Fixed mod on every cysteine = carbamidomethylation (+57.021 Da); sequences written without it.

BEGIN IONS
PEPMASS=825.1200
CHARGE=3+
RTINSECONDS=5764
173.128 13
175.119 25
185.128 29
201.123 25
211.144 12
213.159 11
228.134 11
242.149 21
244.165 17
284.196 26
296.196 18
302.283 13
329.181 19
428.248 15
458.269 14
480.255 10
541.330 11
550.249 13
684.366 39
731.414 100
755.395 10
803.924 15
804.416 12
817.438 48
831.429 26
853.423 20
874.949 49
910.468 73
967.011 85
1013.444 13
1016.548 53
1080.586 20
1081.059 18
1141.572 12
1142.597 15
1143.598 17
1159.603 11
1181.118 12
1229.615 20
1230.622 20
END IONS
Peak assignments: 175.12 (y1) | 480.26 (y4) | 731.41 (y12++) | 817.44 (y14++) | 874.95 (y15++) | 910.47 (y16++) | 967.01 (y17++) | 1016.55 (y18++) | 201.12 (b2) | 541.33 (b5) | 296.20 (b3-H2O) | 173.13 (a2) | 185.13 (internal-LA) | 211.14 (internal-PL) | 213.16 (internal-VL) | 228.13 (internal-QV) | 242.15 (internal-LQ) | 284.20 (internal-VLA) | 329.18 (internal-SLQ) | 428.25 (internal-SLQV)
Rank 1: ISLQVLAN(+0.98)GDPYRPLLIEAFSR
How sure: high, 90%
Elemental formula: C113H181N29O33 | Theoretical neutral mass: 2472.3377 Da | Mass error: +0.2 ppm | Explained intensity: 66% | Backbone bonds with an ion: 9 of 21 | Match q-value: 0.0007 | Protein: N/a (Copine, D7FXN0) | Location: 211-232 | Protein's organism: Ectocarpus siliculosus | Residues whose order the peaks leave open: I1-S2, L3-Q4, G9-D10, P11-E18, A19-S21

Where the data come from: The material is from Ectocarpus siliculosus. Protein digestion was performed with trypsin. MS instrument: Q Exactive HF-X | fragmentation: HCD.